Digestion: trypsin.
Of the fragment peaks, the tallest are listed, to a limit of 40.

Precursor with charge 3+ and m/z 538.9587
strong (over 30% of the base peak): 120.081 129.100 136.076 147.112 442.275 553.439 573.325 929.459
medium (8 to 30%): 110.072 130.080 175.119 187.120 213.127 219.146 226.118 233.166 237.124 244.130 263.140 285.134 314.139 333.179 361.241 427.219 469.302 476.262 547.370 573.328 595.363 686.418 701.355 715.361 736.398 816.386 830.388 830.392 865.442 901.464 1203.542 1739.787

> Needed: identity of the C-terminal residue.
K, that is, lysine.

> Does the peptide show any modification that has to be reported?
The answer is no.

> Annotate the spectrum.
147.112 → y1
226.118 → b2-H2O
244.130 → b2
361.241 → y3
427.219 → internal-LPDT
573.325 → y5
715.361 → b6
830.388 → b7
901.464 → a8
929.459 → b8

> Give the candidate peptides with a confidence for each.
* DKDKDLDVLPDTLK	99%

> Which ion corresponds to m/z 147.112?
m/z 147.112 is assigned as y1, that is, the last residue (K), charge 1+.